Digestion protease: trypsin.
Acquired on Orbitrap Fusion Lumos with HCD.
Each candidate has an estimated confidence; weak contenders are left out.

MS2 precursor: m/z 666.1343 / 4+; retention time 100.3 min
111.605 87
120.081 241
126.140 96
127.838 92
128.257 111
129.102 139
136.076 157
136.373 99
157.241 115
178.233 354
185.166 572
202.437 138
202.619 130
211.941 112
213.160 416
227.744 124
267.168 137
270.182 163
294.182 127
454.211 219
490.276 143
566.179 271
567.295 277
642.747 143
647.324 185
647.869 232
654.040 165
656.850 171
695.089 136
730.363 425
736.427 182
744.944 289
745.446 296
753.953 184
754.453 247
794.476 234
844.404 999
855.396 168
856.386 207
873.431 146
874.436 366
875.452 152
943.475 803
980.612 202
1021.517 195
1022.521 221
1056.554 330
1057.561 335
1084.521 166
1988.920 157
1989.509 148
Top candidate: IVGLIQDLKPNTITVLVNYLC(+57.02)FK (99%)
PTMs: carbamidomethylation on C21
Calculated mass: 2660.4975 Da
Intensity explained: 56%
Bond coverage: 11 of 22
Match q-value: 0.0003
Stretches of unproven order: I1-V2, L4-K9, P10-T14, F22-K23
Identified fragments: 294.182 (y2); 454.211 (y3); 567.295 (y4); 730.363 (y5); 844.404 (y6); 943.475 (y7); 1056.554 (y8); 213.160 (b2); 270.182 (b3); 980.612 (b9); 753.953 (b14^2+); 129.102 (y1-18); 744.944 (b14-18^2+); 745.446 (b14-17^2+); 794.476 (b15-18^2+); 185.166 (a2); 120.081 (Imm-F); 136.076 (Imm-Y); 754.453 (b14^2+ 13C); 1057.561 (y8 13C)